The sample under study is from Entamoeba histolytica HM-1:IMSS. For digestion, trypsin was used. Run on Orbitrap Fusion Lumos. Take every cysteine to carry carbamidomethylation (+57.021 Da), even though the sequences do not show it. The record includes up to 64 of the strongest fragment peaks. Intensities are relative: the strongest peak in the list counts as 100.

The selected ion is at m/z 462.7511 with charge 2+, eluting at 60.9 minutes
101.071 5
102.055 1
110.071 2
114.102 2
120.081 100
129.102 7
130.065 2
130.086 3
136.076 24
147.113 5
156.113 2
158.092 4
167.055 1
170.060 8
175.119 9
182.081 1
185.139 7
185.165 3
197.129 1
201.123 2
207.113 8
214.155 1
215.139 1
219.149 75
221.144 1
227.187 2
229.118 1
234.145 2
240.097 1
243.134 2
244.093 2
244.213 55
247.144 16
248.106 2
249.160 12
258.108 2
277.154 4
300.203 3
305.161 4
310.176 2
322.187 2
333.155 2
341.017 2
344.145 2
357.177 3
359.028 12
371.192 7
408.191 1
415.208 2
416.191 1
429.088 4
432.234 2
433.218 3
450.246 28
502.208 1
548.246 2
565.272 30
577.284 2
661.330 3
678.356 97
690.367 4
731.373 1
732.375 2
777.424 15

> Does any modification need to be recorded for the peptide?
No.

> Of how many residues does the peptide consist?
It contains 7 residues.

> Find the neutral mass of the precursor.
Result 923.488 Da; calc: (m/z − 1.00728) × 2.

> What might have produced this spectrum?
FVIDQFR
Match probability: 99%

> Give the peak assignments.
120.081 is imm(F) | 678.356 is y5 | 219.149 is a2 | 565.272 is y4 | 450.246 is y3 | 247.144 is b2 | 777.424 is y6 | 175.119 is y1 | 101.071 is imm(Q) | 305.161 is y2-NH3 | 158.092 is y1-NH3 | 357.177 is int IDQ | 661.330 is y5-NH3 | 433.218 is y3-NH3 | 548.246 is y4-NH3 | 322.187 is y2 | 244.093 is int DQ | 732.375 is b6-H2O | 201.123 is int ID-CO | 432.234 is y3-H2O | 229.118 is int ID

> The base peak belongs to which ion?
mz=120.081; ion=imm(F); description=the immonium ion of phenylalanine